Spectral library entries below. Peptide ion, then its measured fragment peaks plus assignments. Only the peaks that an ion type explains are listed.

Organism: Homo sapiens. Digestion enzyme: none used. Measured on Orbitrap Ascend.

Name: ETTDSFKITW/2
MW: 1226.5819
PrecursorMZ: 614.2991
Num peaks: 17
120.08 17 imm. F
203.10 20 a(2)
205.10 100 y(1)
213.09 20 b(2)-H2O
306.15 94 y(2)
429.16 20 b(4)-H2O
476.29 18 int SFKI
516.19 39 b(5)-H2O
547.32 26 y(4)
663.26 14 b(6)-H2O
694.39 41 y(5)
781.42 71 y(6)
904.44 81 b(8)-H2O
995.50 15 a(9)
997.50 47 y(8)
1005.49 39 b(9)-H2O
1023.51 36 b(9)
Chance of being right: 99%

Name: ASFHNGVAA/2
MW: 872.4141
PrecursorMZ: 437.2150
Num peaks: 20
110.07 10 imm. H
120.08 3 imm. F
161.09 32 y(2)
309.13 3 int HNG
348.17 3 b(7)-H2O^2+
408.20 4 int HNGV
415.21 5 a(4)
443.20 9 b(4)
557.25 10 b(5)
586.27 3 a(6)
596.26 4 b(6)-H2O
597.24 4 b(6)-NH3
614.27 43 b(6)
685.35 100 a(7)
695.33 9 b(7)-H2O
696.31 15 b(7)-NH3
713.34 73 b(7)
756.38 9 a(8)
767.35 4 b(8)-NH3
784.37 17 b(8)
Chance of being right: 99%

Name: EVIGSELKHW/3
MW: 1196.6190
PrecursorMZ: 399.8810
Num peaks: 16
110.07 8 imm. H
159.09 17 imm. W
201.12 13 a(2)
205.10 9 y(1)
342.16 23 y(2)
356.69 3 y(5)^2+
371.23 3 int ELK
387.19 4 int IGSE
470.25 6 y(3)
583.34 9 y(4)
694.37 13 y(5)-H2O
712.38 9 y(5)
799.41 27 y(6)
838.43 19 y(7)-H2O
856.43 100 y(7)
969.52 16 y(8)
Chance of being right: 99%

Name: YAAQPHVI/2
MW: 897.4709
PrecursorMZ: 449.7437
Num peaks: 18
110.07 7 imm. H
136.08 81 imm. Y
200.10 3 int AQ
207.11 100 a(2)
207.12 7 int PH-CO
209.14 3 int HV-CO
235.11 12 b(2)
235.12 43 int PH
237.14 5 int HV
334.19 11 int PHV
368.23 7 y(3)
434.21 8 int AQPH
440.74 3 parent-H2O^2+
447.27 2 y(4)-H2O
465.28 56 y(4)
593.34 2 y(5)
664.38 28 y(6)
735.41 25 y(7)
Chance of being right: 99%